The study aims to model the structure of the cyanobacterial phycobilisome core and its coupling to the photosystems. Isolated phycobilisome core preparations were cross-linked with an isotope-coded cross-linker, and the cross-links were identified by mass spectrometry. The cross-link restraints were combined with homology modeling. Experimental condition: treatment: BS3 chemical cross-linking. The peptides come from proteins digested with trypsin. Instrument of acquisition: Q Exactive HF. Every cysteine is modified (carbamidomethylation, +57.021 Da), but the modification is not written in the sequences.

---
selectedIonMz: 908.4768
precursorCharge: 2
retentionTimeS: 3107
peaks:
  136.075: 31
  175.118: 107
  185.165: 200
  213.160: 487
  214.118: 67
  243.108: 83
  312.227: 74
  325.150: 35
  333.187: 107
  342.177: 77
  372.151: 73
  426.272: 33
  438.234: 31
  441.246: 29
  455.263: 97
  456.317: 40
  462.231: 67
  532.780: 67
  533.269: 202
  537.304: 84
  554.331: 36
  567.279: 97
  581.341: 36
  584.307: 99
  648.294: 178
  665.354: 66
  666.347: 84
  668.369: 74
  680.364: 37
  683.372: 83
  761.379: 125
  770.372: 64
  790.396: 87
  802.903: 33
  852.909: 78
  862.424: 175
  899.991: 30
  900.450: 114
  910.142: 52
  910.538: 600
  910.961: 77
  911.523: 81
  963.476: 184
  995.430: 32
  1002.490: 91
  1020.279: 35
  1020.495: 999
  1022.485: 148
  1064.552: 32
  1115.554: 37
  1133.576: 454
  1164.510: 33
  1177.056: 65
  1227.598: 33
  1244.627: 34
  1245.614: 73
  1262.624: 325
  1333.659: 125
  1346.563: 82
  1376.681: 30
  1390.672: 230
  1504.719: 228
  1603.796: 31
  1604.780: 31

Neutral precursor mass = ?
From (m/z − 1.00728) × 2 we get 1814.939 Da.

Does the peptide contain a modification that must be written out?
No, none.

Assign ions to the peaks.
175.118 (y1), 185.165 (a2), 213.160 (b2), 214.118 (internal VN), 243.108 (internal NGA), 312.227 (b3), 333.187 (y3), 342.177 (internal VNGA), 372.151 (internal NGAE), 426.272 (b4), 462.231 (y4), 533.269 (y5), 537.304 (b6-NH3), 554.331 (b6), 648.294 (y6), 665.354 (b7-H2O), 666.347 (b7-NH3), 683.372 (b7), 761.379 (y7), 862.424 (y8), 963.476 (y9), 1002.490 (y10-H2O), 1020.495 (y10), 1115.554 (y11-H2O), 1133.576 (y11), 1244.627 (y12-H2O), 1245.614 (y12-NH3), 1262.624 (y12), 1333.659 (y13), 1390.672 (y14), 1504.719 (y15), 1603.796 (y16)

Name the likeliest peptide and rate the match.
VLVNGAELGTTIDAESAR - 0.99